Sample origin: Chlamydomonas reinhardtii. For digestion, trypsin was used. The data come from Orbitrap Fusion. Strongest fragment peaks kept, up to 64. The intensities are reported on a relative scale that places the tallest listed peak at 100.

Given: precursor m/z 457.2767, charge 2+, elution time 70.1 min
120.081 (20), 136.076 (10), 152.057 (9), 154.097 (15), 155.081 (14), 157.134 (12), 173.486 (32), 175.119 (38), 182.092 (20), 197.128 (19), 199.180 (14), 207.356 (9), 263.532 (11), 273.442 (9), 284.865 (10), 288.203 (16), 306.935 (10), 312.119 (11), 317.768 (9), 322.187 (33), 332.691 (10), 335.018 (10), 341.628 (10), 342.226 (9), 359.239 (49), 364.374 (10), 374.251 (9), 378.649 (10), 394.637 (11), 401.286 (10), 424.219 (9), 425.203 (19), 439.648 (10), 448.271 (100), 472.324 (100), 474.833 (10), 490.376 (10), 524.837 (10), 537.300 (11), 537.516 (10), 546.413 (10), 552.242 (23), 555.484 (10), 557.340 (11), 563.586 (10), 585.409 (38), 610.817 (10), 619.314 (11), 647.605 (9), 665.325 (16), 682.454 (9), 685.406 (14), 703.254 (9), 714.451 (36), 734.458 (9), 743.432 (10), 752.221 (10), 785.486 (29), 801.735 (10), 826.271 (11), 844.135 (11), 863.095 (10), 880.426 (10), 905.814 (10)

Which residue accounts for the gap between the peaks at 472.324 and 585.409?
Peak-to-peak difference 113.085; matches leucine or isoleucine (L/I), residue mass 113.084.

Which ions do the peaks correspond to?
y1: 175.119
b2-H2O: 182.092
y2: 288.203
b3-NH3: 312.119
y3: 359.239
b4-H2O: 424.219
b4-NH3: 425.203
precursor-H2O++: 448.271
y4: 472.324
b5-H2O: 537.300
y5: 585.409
y6: 714.451
y7: 785.486

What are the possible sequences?
QAELLAIR
Probability: 99%

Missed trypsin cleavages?
Zero.

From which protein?
Dynein gamma chain, flagellar outer arm (ODA2, Q39575), residues 813 to 820.